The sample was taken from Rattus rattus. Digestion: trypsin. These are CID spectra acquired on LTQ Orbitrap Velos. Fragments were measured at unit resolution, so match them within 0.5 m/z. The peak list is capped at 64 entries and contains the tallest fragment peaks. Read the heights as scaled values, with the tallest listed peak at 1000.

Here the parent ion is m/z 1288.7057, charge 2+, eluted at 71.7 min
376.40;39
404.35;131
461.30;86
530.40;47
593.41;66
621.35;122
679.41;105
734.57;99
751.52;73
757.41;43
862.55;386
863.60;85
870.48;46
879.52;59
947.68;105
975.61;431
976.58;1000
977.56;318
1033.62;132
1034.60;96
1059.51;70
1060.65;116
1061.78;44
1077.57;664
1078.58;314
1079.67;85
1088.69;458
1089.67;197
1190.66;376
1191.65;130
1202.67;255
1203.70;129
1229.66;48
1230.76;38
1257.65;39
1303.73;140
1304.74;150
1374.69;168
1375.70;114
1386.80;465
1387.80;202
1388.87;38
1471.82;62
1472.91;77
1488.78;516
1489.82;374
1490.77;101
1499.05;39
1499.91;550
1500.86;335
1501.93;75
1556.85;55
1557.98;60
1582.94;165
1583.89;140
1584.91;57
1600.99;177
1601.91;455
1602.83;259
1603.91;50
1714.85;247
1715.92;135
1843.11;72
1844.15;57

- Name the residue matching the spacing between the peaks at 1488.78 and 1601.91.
  The spacing of 113.13 matches leucine or isoleucine (L/I), whose residue mass is 113.08.

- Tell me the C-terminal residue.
  It is arginine (R).

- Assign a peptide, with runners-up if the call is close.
  [iTRAQ8plex]-VGC[Carbamidomethyl]LQLINALITPAEELDFR
Assignment confidence: almost certain

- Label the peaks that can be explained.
  679.41 (y5) | 879.52 (y7) | 976.58 (y8) | 1077.57 (y9) | 1190.66 (y10) | 1303.73 (y11) | 1374.69 (y12) | 1488.78 (y13) | 1601.91 (y14) | 1714.85 (y15) | 1843.11 (y16) | 404.35 (b1) | 461.30 (b2) | 621.35 (b3) | 734.57 (b4) | 862.55 (b5) | 975.61 (b6) | 1088.69 (b7) | 1202.67 (b8) | 1386.80 (b10) | 1499.91 (b11) | 1600.99 (b12) | 1059.51 (y9-H2O) | 1471.82 (y13-NH3) | 1582.94 (b12-H2O) | 376.40 (a1) | 593.41 (a3) | 947.68 (a6) | 1060.65 (a7) | 863.60 (b5 13C) | 977.56 (y8 13C) | 1078.58 (y9 13C) | 1089.67 (b7 13C) | 1191.65 (y10 13C) | 1203.70 (b8 13C) | 1375.70 (y12 13C) | 1387.80 (b10 13C) | 1489.82 (y13 13C) | 1500.86 (b11 13C) | 1583.89 (b12-H2O 13C) | 1602.83 (y14 13C) | 1715.92 (y15 13C) | 1844.15 (y16 13C)

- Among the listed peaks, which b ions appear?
  b1, b2, b3, b4, b5, b6, b7, b8, b10, b11 and b12.

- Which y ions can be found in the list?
  y5, y7, y8, y9, y10, y11, y12, y13, y14, y15 and y16.

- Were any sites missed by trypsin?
  The peptide contains none.

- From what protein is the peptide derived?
  Protein diaphanous homolog 1 (Diaph1, F1M775, Rattus norvegicus), residues 312 to 331 (shared; other genes: 1).